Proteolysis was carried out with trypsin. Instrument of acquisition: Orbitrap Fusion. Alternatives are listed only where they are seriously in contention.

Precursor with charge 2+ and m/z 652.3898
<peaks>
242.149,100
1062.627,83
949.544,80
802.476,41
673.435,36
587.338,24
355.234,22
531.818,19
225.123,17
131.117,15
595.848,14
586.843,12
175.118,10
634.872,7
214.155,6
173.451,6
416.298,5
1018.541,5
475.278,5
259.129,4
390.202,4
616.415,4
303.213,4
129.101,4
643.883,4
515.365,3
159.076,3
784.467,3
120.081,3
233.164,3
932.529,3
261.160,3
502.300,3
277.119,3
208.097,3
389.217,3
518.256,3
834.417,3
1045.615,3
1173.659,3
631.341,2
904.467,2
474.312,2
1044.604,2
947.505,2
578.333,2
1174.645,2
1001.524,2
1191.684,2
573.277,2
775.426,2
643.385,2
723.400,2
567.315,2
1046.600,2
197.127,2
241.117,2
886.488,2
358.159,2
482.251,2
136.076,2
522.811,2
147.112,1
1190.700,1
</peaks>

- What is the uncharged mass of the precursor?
  1302.765 Da; that is (m/z − 1.00728) times 2.

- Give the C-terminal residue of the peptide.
  R = arginine.

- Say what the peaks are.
  * 120.081 = immonium F
* 159.076 = internal GT
* 175.118 = y1
* 214.155 = a2
* 225.123 = b2-NH3
* 233.164 = internal IF-CO
* 242.149 = b2
* 261.160 = internal IF
* 277.119 = internal FE
* 303.213 = y2
* 355.234 = b3
* 389.217 = internal QIF
* 390.202 = internal IFE
* 416.298 = y3
* 475.278 = y8++
* 502.300 = b4
* 515.365 = y4
* 518.256 = internal QIFE
* 522.811 = y9-H2O++
* 531.818 = y9++
* 586.843 = y10-H2O++
* 587.338 = y10-NH3++
* 595.848 = y10++
* 616.415 = y5
* 631.341 = b5
* 643.385 = p-H2O++
* 673.435 = y6
* 784.467 = y7-H2O
* 802.476 = y7
* 949.544 = y8
* 1062.627 = y9
* 1173.659 = y10-NH3

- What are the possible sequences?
  IQIFEGTVIKR
Probability correct: 0.99